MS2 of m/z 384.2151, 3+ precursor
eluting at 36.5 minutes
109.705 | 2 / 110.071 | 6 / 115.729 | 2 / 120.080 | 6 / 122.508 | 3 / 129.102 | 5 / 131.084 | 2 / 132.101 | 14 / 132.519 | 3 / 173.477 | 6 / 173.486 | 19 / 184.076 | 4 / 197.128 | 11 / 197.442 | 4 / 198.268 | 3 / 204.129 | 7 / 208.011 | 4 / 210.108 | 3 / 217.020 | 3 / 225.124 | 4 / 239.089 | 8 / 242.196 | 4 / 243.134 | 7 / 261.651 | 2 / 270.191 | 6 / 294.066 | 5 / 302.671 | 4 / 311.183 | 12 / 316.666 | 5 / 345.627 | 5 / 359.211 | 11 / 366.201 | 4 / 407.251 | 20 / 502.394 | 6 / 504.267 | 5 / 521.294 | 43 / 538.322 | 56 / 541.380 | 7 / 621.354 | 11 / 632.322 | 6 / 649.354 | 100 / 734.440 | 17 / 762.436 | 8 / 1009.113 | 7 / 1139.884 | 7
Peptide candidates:
1. RLHNQLQEL [firm, 99%]
Elemental formula: C49H83N17O15
Error: -1.7 ppm
Backbone bonds with an ion: 6 of 8
Protein match: Kinesin-like protein KIFC1 (KIFC1, Q9BW19)
Measured neutral mass: 1149.623 Da
Order not fixed by the main ion series: R1-L2, Q7-E8
Labelled peaks: 132.101 y1, 270.191 b2, 407.251 b3, 204.129 b3++, 521.294 b4, 649.354 b5, 762.436 b6, 243.134 y2-H2O, 504.267 b4-NH3, 632.322 b5-NH3, 316.666 b5-NH3++, 242.196 a2, 621.354 a5, 734.440 a6, 110.071 immonium H

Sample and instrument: Biological source: Homo sapiens. Conditions of this sample: run type: fraction series; strain: SK-N-MC expressing HLA-A*02:01; material: cells; health: Ewing sarcoma; treatment: untreated; extract: HLA class I peptides (bb7.2 immunoprecipitation); fraction: 6. Digestion protocol: none (no protease). Source instrument: Orbitrap Fusion.